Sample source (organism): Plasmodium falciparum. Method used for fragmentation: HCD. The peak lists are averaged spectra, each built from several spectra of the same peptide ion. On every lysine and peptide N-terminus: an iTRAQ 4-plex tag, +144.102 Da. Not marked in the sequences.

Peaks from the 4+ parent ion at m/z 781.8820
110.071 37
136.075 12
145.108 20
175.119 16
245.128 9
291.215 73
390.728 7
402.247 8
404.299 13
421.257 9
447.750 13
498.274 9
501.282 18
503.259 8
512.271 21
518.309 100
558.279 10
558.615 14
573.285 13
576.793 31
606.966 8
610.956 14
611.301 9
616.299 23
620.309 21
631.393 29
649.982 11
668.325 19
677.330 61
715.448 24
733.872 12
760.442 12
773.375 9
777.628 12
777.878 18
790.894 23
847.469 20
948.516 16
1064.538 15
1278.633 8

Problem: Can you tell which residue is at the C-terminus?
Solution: Residue: arginine (R).

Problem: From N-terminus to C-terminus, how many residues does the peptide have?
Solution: Peptide length = 24 residues.

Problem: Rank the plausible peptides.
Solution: AYKENEESNINHETNDTSEIPFVR [almost certain]

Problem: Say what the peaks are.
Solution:
175.12: y(1) +R
421.26: y(3) +FV
518.31: y(4) +P
631.39: y(5) +I
760.44: y(6) +E
847.47: y(7) +S
948.52: y(8) +T
1278.63: y(11) +TND
390.73: b(4)²⁺
447.75: b(5)²⁺ +N
512.27: b(6)²⁺ +E
576.79: b(7)²⁺ +E
620.31: b(8)²⁺ +S
677.33: b(9)²⁺ +N
733.87: b(10)²⁺ +I
790.89: b(11)²⁺ +N
573.29: b(12)³⁺ +H
616.30: b(13)³⁺ +E
649.98: b(14)³⁺ +T
501.28: y(4)-NH3
611.30: b(8)-H2O²⁺
668.33: b(9)-H2O²⁺
777.63: prec-NH3⁴⁺
245.13: int. PF
402.25: int. KE
110.07: H immonium
136.08: Y immonium
145.11: intact tag
777.88: prec-NH3⁴⁺ 13C